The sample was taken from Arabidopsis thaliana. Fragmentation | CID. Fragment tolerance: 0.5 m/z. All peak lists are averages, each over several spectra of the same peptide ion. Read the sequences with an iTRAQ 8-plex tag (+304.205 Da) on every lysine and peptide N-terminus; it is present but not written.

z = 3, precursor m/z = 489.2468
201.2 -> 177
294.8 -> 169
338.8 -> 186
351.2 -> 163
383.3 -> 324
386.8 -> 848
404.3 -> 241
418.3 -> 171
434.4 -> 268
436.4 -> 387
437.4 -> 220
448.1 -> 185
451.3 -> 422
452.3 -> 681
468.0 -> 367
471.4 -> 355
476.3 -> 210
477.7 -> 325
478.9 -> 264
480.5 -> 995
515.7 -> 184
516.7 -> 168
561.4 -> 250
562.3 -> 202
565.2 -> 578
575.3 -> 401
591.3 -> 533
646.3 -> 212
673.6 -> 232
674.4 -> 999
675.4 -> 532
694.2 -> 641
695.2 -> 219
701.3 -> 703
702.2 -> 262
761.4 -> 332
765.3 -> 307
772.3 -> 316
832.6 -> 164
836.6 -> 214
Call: EGPLAEENM[+15.9949]R
Certainty: firm
PTMs: oxidation on M9; Monoisotopic mass: 1464.7185 Da; Cleavages seen: 7 of 9; Source protein: Elongation factor 2 (LOS1, Q9ASR1); Protein positions: 674-683; Order not fixed by the main ion series: G2-P3, N8-M9
Marked peaks:
* 294.8 = b3++
* 338.8 = y5-H2O++
* 383.3 = y6++
* 386.8 = b5++
* 434.4 = b1
* 436.4 = y3
* 451.3 = b6++
* 515.7 = b7++
* 565.2 = y4
* 646.3 = b9++
* 694.2 = y5
* 695.2 = y5 iso1
* 701.3 = b4
* 702.2 = b4 iso1
* 765.3 = y6
* 772.3 = b5